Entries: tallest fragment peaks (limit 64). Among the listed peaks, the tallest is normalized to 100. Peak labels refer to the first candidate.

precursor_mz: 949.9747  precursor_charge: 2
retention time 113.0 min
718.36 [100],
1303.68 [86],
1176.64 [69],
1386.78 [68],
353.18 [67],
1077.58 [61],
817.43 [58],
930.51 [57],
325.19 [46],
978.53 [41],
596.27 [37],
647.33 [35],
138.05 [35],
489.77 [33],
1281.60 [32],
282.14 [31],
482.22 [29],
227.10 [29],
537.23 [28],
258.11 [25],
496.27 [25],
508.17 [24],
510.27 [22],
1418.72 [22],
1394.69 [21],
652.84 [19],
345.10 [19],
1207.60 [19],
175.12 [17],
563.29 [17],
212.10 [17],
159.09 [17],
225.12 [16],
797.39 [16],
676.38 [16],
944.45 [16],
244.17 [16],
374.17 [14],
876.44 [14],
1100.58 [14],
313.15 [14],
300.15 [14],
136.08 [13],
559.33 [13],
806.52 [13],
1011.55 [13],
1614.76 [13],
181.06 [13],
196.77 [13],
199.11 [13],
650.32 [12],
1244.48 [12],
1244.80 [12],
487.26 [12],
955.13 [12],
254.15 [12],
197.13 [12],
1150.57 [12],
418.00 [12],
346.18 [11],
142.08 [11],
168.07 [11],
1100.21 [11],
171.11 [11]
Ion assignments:
136.08	immonium Y
171.11	internal-IG
175.12	y1
197.13	a2
199.11	internal-PE-CO
212.10	internal-NP
225.12	b2
227.10	internal-PE
254.15	a3
258.11	internal-GAE
282.14	b3
325.19	a4
353.18	b4
374.17	internal-PEF
482.22	b5
487.26	internal-PEFL
510.27	y4
596.27	b6
647.33	y5
718.36	y6
817.43	y7
930.51	y8
1077.58	y9
1303.68	y11
Best hit: (-17.03)-QIGAENPEFLVAHAYTR (0.99)
Modifications: cyclisation to pyroglutamate on the N-terminus
Molecular formula: C86H127N23O26
Calculated mass: 1897.9323 Da
Share of listed intensity explained: 51%
Bond coverage: 12 of 16
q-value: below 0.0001
Species: Dicentrarchus labrax
Order not fixed by the main ion series: Q1-I2, P7-E8, A14-T16

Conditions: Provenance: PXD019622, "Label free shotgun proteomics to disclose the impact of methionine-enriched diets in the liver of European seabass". The biological source of the sample is Dicentrarchus labrax. The sample: material: liver; time: 85 days of feeding. Protein digestion was performed with trypsin. Instrument = Q Exactive.